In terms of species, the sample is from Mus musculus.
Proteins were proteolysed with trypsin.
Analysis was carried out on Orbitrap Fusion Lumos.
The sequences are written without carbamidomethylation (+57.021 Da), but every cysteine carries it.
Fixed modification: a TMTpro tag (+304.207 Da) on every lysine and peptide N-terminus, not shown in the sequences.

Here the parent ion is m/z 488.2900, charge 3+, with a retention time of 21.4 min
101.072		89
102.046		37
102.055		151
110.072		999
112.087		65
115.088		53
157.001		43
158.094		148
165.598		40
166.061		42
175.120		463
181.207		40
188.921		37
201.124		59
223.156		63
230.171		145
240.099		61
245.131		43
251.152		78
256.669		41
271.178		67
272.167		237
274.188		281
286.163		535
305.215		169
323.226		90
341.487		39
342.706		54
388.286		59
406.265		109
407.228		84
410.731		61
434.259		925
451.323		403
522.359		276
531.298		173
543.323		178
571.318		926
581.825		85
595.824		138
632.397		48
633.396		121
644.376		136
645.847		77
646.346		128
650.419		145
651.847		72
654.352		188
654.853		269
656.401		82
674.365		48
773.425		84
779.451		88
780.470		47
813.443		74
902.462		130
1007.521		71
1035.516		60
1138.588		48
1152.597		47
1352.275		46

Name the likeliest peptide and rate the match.
EHLEQAK (near certain, 99%)

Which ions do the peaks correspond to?
451.323 y1, 522.359 y2, 650.419 y3, 434.259 b1, 571.318 b2, 286.163 b2^2+, 342.706 b3^2+, 813.443 b4, 407.228 b4^2+, 633.396 y3-NH3, 406.265 a1, 543.323 a2, 656.401 a3, 223.156 HL-CO internal, 251.152 HL internal, 101.072 imm(Q), 102.055 imm(E), 110.072 imm(H), 305.215 whole tag

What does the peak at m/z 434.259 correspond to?
The peak at m/z 434.259 is the ion b1, which here means the first residue (E), charge 1+.